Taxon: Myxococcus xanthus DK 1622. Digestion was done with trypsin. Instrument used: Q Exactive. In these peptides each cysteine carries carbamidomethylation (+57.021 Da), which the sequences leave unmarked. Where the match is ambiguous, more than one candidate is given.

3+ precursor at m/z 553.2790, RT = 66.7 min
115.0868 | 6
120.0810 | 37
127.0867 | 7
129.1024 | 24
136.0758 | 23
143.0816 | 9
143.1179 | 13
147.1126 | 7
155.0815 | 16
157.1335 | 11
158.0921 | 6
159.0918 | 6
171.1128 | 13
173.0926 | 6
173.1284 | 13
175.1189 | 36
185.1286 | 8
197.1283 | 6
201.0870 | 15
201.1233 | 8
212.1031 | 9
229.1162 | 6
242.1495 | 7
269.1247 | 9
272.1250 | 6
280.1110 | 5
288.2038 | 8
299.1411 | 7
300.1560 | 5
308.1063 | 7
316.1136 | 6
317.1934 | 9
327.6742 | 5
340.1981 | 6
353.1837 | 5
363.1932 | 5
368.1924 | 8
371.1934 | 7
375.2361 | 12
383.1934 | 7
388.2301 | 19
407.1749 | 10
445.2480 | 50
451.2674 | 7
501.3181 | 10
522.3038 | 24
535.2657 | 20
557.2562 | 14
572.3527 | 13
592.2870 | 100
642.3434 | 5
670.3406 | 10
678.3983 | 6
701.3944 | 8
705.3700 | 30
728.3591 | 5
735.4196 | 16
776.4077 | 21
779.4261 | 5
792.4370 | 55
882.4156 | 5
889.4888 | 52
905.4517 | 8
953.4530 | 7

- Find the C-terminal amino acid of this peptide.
  R = arginine.

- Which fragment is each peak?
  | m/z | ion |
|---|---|
| 120.0810 | immonium F |
| 158.0921 | y1-NH3 |
| 175.1189 | y1 |
| 242.1495 | internal ALG |
| 272.1250 | internal AEA |
| 288.2038 | y2 |
| 300.1560 | internal VAE |
| 371.1934 | internal VAEA |
| 375.2361 | y3 |
| 407.1749 | internal CFV |
| 535.2657 | y4 |
| 592.2870 | y5 |
| 705.3700 | y6 |
| 776.4077 | y7 |
| 882.4156 | b7 |
| 905.4517 | y8 |
| 953.4530 | b8 |

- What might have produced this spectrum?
  FKCFVAEALGCSIR, 98%

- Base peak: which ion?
  The signal at m/z 592.2870 is annotated y5: the last 5 residues (GCSIR), charge 1+.

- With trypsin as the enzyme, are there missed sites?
  Cleavage did not occur after K2; the total is 1.